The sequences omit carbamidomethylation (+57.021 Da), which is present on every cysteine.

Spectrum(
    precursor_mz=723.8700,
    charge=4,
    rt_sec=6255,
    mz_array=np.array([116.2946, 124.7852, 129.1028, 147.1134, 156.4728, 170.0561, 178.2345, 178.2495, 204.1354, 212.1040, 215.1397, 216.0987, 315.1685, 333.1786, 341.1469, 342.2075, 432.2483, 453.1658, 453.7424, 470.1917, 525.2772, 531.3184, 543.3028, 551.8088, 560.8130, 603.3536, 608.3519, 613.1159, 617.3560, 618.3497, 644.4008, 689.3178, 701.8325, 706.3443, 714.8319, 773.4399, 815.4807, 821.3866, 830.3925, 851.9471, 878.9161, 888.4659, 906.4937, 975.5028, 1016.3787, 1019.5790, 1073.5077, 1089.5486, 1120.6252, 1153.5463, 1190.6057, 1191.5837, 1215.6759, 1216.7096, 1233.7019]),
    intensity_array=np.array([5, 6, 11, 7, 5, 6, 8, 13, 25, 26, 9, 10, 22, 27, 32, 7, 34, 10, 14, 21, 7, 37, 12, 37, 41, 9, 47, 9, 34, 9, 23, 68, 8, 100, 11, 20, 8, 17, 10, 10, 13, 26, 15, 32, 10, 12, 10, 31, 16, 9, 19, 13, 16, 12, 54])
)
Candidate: IKDQHGVQITIPNEETNSDEIVVEGK (prob. 99%)
Mods: none; Chemical formula: C123H202N34O46; Precursor error: -0.1 ppm; Bond coverage: 15 of 25; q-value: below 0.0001; Protein match: K Homology domain-containing protein (vgln-1, Q17832); Observed mass: 2891.451 Da; Stretches of unproven order: I1-Q8, P12-E15
Explained peaks: 129.1028 y1-H2O+, 147.1134 y1+, 204.1354 y2+, 212.1040 internal PN, 215.1397 internal IT, 216.0987 internal TN, 315.1685 y3-H2O+, 333.1786 y3+, 341.1469 internal PNE, 432.2483 y4+, 453.7424 b8++, 470.1917 internal PNEE, 531.3184 y5+, 551.8088 b10-H2O++, 560.8130 b10++, 608.3519 b11-H2O++, 617.3560 b11++, 644.4008 y6+, 773.4399 y7+, 821.3866 y15-H2O++, 830.3925 y15++, 851.9471 b15++, 888.4659 y8+, 906.4937 b8+, 975.5028 y9+, 1019.5790 b9+, 1089.5486 y10+, 1120.6252 b10+, 1190.6057 y11+, 1215.6759 b11-H2O+, 1233.7019 b11+

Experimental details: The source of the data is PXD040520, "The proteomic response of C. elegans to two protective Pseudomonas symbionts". The sample was taken from Caenorhabditis elegans. The sample: material: whole body; genotype: wild type; treatment: Pseudomonas lurida MYb11; time: 12 h post L4 (young adult); medium: peptone-free medium plates. The peptides come from proteins digested with trypsin. Spectra were recorded on Orbitrap Fusion Lumos using HCD fragmentation.